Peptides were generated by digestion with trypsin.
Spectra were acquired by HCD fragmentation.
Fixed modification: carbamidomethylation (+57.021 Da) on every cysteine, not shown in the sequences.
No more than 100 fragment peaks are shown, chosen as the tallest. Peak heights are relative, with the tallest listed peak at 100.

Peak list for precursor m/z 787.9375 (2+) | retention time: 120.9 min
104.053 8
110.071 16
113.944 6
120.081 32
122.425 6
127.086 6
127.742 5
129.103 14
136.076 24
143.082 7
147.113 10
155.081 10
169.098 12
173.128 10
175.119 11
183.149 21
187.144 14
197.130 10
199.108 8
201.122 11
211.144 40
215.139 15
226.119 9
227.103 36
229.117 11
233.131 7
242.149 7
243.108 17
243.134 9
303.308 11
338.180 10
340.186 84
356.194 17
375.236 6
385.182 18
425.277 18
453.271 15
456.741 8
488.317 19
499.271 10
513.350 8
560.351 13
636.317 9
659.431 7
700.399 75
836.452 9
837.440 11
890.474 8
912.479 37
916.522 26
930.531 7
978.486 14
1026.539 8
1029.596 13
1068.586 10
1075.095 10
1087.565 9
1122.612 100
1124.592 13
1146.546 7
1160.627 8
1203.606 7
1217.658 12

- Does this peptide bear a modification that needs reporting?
  Modifications to report: none.

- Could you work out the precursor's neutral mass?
  1573.860 Da [(m/z − 1.00728) × 2].

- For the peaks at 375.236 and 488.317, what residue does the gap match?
  With a residue mass of 113.084, leucine or isoleucine (L/I) matches the gap of 113.081.

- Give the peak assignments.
  175.119  y1 +R
375.236  y3 +SI
488.317  y4 +I
700.399  y6 +PD
912.479  y8 +PD
456.741  y8(2+)
1122.612  y10 +PL
211.144  b2 +LP
340.186  b3 +E
453.271  b4 +L
1087.565  b10
183.149  a2
425.277  a4
173.128  int(IS-CO)
199.108  int(PE-CO)
201.122  int(IS)
215.139  int(EL-CO)
227.103  int(PE)
229.117  int(DI)
243.134  int(EL)

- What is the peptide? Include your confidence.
  LPELPLPDPDISIR, 0.90